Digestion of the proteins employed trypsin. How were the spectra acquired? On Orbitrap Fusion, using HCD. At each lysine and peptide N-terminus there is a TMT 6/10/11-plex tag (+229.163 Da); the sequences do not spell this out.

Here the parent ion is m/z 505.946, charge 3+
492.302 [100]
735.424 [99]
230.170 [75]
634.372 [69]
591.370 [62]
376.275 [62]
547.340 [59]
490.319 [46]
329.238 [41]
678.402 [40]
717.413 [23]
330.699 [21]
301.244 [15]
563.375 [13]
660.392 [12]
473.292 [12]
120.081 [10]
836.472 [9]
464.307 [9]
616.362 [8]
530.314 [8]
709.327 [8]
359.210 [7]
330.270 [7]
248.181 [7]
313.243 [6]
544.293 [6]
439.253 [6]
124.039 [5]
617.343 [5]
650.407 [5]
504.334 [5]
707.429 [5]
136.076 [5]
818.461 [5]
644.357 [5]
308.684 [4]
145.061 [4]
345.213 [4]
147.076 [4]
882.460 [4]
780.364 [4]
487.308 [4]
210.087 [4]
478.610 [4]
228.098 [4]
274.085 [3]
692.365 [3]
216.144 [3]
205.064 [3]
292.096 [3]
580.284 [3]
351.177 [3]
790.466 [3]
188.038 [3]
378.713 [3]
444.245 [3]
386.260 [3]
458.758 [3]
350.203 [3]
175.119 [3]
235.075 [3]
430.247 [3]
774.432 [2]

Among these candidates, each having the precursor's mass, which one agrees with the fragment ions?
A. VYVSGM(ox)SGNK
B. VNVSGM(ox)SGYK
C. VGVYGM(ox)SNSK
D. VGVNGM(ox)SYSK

VYVSGM(ox)SGNK, choice A. Match counts for b and y ions: 10 for A, 2 for B, 3 for C and 3 for D.

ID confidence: very high, 99%
Assigned peaks: 136.076 = immonium Y, 145.061 = internal SG, 205.064 = internal GM(ox), 230.170 = whole tag, 235.075 = internal M(ox)S, 274.085 = internal SGM(ox)-18, 292.096 = internal SGM(ox), 301.244 = a1, 308.684 = y4-18(2+), 329.238 = b1, 376.275 = y1, 464.307 = a2, 473.292 = y2-17, 490.319 = y2, 492.302 = b2, 530.314 = y3-17, 547.340 = y3, 563.375 = a3, 591.370 = b3, 616.362 = y4-18, 617.343 = y4-17, 634.372 = y4, 650.407 = a4, 660.392 = b4-18, 678.402 = b4, 707.429 = a5, 717.413 = b5-18, 735.424 = b5, 774.432 = y6-64, 818.461 = b6-64, 882.460 = b6